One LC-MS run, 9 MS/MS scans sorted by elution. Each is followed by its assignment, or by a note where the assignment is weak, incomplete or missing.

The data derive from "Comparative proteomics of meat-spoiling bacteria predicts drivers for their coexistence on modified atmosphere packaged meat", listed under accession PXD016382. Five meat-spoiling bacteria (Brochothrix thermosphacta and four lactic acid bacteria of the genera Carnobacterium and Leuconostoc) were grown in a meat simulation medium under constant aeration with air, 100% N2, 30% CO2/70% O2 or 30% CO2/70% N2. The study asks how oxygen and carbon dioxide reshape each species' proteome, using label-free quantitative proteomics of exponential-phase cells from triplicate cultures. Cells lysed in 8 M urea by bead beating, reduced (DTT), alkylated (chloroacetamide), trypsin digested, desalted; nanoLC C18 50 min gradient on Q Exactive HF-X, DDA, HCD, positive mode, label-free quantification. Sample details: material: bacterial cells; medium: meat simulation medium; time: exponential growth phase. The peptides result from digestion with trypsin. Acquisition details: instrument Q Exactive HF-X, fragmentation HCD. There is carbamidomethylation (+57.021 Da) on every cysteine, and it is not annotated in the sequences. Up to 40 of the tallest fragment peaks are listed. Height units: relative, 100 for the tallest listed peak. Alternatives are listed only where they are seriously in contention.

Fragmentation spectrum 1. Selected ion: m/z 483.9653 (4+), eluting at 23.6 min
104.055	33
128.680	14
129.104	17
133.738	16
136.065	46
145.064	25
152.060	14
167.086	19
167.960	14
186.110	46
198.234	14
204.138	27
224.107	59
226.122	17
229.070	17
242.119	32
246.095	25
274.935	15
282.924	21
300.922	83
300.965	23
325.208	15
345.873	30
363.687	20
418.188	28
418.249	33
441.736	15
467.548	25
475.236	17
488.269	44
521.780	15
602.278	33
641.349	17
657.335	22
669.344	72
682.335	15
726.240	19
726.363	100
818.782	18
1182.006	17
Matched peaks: none made
Ranked matches: unknown

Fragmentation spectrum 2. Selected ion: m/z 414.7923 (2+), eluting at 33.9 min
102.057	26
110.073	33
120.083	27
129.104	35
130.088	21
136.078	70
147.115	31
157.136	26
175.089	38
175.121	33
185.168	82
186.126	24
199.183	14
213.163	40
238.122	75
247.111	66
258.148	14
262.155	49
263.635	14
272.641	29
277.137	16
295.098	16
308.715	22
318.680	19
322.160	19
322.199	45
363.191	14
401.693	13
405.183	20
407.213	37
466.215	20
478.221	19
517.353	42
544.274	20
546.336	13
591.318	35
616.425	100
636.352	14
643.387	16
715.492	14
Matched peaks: y1 at 175.12 | a2 at 185.17 | b2 at 213.16 | y5^2+ at 308.72 | y4 at 517.35 | y5 at 616.43 | y6 at 715.49
Ranked matches:
  LVVTLKR: 70%

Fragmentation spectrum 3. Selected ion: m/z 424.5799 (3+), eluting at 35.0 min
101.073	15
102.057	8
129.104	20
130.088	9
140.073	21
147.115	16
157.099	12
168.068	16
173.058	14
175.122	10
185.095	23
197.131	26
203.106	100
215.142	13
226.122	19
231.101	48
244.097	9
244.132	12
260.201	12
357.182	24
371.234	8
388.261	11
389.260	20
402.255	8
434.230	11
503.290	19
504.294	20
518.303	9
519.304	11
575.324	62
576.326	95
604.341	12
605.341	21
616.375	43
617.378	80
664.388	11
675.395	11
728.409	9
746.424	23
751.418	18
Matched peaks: imm(Q) at 101.07 | imm(E) at 102.06 | y1-H2O at 129.10 | y1-NH3 at 130.09 | y1 at 147.12 | y2 at 260.20 | b3 at 371.23 | y3 at 388.26 | b7-NH3^2+ at 434.23 | y4 at 503.29
Ranked matches:
  KIEQRNDQLK: 90%
Mods: none
Calculated monoisotopic mass: 1270.6993 Da

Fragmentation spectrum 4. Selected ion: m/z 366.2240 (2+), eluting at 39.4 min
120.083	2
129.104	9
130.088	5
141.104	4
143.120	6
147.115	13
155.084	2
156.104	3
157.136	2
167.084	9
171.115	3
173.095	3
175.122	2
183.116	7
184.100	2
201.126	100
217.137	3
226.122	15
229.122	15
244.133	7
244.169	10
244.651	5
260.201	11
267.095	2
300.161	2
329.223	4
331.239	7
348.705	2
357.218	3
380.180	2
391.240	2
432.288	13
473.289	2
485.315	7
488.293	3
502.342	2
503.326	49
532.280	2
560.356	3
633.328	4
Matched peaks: y1-H2O at 129.10 | y1-NH3 at 130.09 | y1 at 147.12 | internal AT-H2O at 155.08 | internal AT at 173.10 | a2 at 201.13 | internal ATA-H2O at 226.12 | b2 at 229.12 | internal ATA at 244.13 | y2 at 260.20 | b3 at 300.16 | y3 at 331.24 | precursor-H2O^2+ at 357.22 | y4 at 432.29 | y5-H2O at 485.32 | y5 at 503.33
Ranked matches:
  DLATALK: 85%
Mods: none
Calculated monoisotopic mass: 730.4225 Da

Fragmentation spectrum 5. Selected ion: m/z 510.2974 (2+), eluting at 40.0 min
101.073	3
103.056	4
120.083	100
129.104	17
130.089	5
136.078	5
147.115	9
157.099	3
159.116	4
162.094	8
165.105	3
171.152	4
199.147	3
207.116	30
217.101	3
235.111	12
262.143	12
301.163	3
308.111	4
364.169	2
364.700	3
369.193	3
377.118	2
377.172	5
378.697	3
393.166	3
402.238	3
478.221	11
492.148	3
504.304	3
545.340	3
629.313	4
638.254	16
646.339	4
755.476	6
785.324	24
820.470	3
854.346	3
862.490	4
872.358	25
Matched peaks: none made
Ranked matches: unassigned

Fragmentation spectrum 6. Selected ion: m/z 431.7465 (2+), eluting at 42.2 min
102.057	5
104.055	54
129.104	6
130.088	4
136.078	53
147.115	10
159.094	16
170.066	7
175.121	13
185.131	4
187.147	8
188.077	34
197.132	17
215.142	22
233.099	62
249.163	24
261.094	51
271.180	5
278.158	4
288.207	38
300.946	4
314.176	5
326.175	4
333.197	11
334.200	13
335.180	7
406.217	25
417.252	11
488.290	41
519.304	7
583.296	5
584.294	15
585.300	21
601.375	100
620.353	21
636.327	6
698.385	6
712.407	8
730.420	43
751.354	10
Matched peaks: a1 at 102.06 | imm(M) at 104.06 | y1-H2O at 129.10 | y1-NH3 at 130.09 | y1 at 147.12 | a2 at 215.14 | y2 at 278.16 | b3-H2O at 326.18 | y3 at 335.18 | y4 at 406.22 | y5 at 519.30 | y6 at 620.35
Ranked matches:
  EITIAGMK: 98%
Mods: none
Calculated monoisotopic mass: 861.4630 Da

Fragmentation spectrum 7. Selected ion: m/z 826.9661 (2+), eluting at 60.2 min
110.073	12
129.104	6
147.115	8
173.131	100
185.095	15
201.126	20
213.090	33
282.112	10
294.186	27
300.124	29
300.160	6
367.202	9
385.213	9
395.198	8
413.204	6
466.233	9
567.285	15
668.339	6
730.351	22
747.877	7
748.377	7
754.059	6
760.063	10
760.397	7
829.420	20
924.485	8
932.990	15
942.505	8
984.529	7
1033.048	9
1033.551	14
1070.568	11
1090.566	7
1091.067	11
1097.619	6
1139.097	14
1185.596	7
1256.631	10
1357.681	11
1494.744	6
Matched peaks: none made
Ranked matches: no reliable match

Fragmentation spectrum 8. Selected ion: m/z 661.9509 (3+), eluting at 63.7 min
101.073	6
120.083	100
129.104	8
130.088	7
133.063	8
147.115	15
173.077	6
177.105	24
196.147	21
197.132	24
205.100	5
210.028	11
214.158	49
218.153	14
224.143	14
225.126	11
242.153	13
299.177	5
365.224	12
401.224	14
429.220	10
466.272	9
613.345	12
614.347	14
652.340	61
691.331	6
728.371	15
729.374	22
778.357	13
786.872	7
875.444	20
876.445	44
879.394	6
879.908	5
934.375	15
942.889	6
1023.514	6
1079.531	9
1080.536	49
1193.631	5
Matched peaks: none made
Ranked matches: no peptide assigned

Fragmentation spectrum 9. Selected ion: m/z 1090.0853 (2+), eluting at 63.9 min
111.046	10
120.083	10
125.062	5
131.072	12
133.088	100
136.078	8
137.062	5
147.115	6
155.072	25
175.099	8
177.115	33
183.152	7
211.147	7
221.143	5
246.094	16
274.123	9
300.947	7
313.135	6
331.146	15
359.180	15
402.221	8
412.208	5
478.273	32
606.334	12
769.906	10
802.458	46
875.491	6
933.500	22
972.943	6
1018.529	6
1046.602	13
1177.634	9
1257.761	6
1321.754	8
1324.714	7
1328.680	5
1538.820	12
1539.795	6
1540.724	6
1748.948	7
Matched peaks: none made
Ranked matches: unassigned